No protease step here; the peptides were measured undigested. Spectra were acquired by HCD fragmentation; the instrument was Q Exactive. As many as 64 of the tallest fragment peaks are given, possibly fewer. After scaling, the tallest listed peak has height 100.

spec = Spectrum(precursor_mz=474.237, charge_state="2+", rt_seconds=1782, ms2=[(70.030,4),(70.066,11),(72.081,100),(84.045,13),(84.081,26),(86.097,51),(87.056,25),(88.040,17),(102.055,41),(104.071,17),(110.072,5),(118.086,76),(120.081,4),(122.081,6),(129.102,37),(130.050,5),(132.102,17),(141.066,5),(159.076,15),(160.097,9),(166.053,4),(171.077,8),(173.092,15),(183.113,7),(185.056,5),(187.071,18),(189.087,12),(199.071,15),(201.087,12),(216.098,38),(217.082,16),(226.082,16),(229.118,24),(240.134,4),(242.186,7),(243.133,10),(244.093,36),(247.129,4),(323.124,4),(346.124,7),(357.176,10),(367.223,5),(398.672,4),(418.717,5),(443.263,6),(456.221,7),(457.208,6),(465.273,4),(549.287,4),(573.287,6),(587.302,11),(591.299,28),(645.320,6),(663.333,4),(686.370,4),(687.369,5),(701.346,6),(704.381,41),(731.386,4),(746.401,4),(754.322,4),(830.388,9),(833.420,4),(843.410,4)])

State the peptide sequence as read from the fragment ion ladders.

A neutral mass of 946.459 Da follows from the precursor at m/z 474.237 with charge 2+.

The y series is read from the C-terminus and starts from water plus a proton (19.018):
y1 118.086: +99.068 = V
y2 247.129: +129.043 = E
y 591.299: +344.170 = a stretch of undetermined residues
y 704.381: +113.082 = L/I
y 833.420: +129.039 = E
Last y ion to MH+: 114.05 = N

Reading the b ions from the N-terminus, with a proton (1.007) as the start:
b2 244.093: +243.086 = perhaps D + Q, or E + N, or G + W (order unknown)
b3 357.176: +113.083 = L/I
b 701.346: +344.170 = a stretch of undetermined residues
b 830.388: +129.042 = E
From the last b ion to the whole peptide (MH+ - H2O): 99.07 = V

The steps fix NEL<gap 344.170>EV, where a mass stands for residues that they leave open. I and L are not distinguished.

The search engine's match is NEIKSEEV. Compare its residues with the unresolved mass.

344.170 Da is KSE, whose residues add up to 344.170.
Whole peptide: calculated 946.461 Da, measured 946.459.

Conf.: 0.99
Peak identities:
y1: 118.086
y2: 247.129
y5: 591.299
y6: 704.381
y7: 833.420
b2: 244.093
b3: 357.176
b6: 701.346
b7: 830.388
y2-H2O: 229.118
y5-H2O: 573.287
y6-H2O: 686.370
b2-H2O: 226.082
a1: 87.056
a2: 216.098
int SE-CO: 189.087
int SE-H2O: 199.071
int SE: 217.082
int IK: 242.186
int EI: 243.133
int SEE: 346.124
imm(V): 72.081
imm(E-H2O): 84.045
imm(K-NH3): 84.081
imm(L/I): 86.097
imm(E): 102.055